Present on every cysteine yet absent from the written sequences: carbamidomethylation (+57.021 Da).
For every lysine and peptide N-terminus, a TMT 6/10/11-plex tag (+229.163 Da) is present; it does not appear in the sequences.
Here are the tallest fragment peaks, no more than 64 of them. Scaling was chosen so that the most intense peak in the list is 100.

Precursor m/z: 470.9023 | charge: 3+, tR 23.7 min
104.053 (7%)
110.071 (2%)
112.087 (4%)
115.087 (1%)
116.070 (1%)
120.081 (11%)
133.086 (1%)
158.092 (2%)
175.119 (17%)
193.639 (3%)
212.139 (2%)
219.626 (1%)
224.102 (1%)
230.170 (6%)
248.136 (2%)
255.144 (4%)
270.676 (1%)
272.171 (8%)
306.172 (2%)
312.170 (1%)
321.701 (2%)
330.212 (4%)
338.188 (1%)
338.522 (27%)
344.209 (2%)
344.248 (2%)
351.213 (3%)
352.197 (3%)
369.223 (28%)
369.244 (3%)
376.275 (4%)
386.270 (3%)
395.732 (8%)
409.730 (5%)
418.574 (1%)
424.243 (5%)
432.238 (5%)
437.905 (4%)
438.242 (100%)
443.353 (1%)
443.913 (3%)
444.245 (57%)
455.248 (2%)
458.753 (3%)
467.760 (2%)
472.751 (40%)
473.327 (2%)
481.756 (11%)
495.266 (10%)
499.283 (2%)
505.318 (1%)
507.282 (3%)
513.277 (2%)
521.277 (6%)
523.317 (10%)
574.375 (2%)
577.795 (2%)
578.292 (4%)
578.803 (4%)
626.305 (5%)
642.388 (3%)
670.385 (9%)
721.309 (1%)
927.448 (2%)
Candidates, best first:
1. RPGFMGS[+79.9663]PPR	0.99
Chemical formula: C56[13C]4H97N17[15N]O17PS
Calculated mass: 1409.6842 Da
Error: +0.6 ppm
Matched intensity: 61%
Cleavages seen: 8 of 9
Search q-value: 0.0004
Protein: Zinc finger CCCH domain-containing protein 18 (zc3h18, Q1LUE5)
Location: 660-669
Species: Danio rerio
Peak assignments: 175.119 y(1) +R, 272.171 y(2) +P, 369.223 y(3) +P, 386.270 b(1) +R, 193.639 b(1)²⁺, 270.676 b(3)²⁺ +PG, 344.209 b(4)²⁺ +F, 409.730 b(5)²⁺ +M, 438.242 b(6)²⁺ +G, 158.092 y(1)-NH3, 255.144 y(2)-NH3, 351.213 y(3)-H2O, 352.197 y(3)-NH3, 219.626 y(4)-H3PO4²⁺, 495.266 y(5)-H3PO4, 248.136 y(5)-H3PO4²⁺, 626.305 y(6)-H3PO4, 927.448 y(9)-H3PO4, 523.317 b(3)-NH3, 670.385 b(4)-NH3, 472.751 b(7)-H3PO4²⁺, 521.277 b(8)-H3PO4²⁺, 104.053 M immonium, 112.087 R-NH3 immonium, 120.081 F immonium, 230.170 intact tag

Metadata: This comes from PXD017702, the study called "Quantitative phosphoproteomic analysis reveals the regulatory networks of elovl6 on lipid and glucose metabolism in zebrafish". The sample comes from Danio rerio. Recorded for this sample: material: liver; extract: IMAC phosphopeptide enrichment; tmt mix: wild type and elovl6 knockout livers. The peptides come from proteins digested with trypsin. Instrument: Q Exactive Plus; fragmentation: HCD.